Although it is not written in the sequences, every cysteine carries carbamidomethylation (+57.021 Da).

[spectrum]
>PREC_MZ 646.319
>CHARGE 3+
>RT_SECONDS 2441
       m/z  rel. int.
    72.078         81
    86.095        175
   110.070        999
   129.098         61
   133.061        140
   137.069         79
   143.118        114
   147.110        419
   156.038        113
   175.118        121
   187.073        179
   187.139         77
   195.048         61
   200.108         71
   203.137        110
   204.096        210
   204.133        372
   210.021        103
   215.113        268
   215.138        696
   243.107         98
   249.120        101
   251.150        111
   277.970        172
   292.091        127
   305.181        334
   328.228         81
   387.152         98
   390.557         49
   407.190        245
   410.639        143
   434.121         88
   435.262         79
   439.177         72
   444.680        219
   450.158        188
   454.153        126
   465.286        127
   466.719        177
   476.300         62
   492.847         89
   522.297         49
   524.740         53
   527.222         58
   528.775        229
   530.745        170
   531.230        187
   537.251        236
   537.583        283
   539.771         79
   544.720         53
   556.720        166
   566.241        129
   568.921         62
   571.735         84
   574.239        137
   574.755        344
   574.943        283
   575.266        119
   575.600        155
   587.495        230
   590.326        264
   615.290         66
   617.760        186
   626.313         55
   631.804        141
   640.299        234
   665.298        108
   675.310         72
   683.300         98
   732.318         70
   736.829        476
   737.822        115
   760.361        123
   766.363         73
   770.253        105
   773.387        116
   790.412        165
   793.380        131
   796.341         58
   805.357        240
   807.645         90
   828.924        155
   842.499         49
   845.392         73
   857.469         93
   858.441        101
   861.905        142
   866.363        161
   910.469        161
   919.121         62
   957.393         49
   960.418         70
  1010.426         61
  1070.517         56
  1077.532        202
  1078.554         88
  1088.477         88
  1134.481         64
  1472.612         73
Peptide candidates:
1) TLIHGEDDEHSLDGITGK, 0.99
Modified residues: none
Monoisotopic mass: 1935.9174 Da
Source protein: Extracellular solute-binding protein (rbsB-2, I3R826)
Protein's organism: Haloferax mediterranei
Measured neutral mass: 1935.935 Da
What each peak is: 86.095 (imm. L/I) | 110.070 (imm. H) | 147.110 (y1) | 204.133 (y2) | 215.138 (b2) | 305.181 (y3) | 328.228 (b3) | 465.286 (b4) | 522.297 (b5) | 528.775 (y10++) | 590.326 (y6) | 617.760 (b11++) | 640.299 (p-H2O+++) | 665.298 (b12-H2O++) | 736.829 (y14++) | 766.363 (b7) | 796.341 (y15-H2O++) | 805.357 (y15++) | 861.905 (y16++) | 910.469 (y9-NH3) | 1010.426 (b9)

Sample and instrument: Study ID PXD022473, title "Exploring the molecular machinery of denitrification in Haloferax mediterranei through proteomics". Biological source: Haloferax mediterranei ATCC 33500. The sample: strain: R-4 (ATCC 33500); material: membrane fraction (detergent micelles); genotype: wild type; treatment: anaerobic with 50 mM nitrate (denitrifying); time: 6 days anaerobic incubation; medium: 20% salt water with 0.5% yeast extract; extract: Triton X-100 solubilised membrane proteins; method: reversed-phase peptide LC, positive ESI QTOF, Auto MS/MS. The sample was digested using trypsin. Frag. method: CID.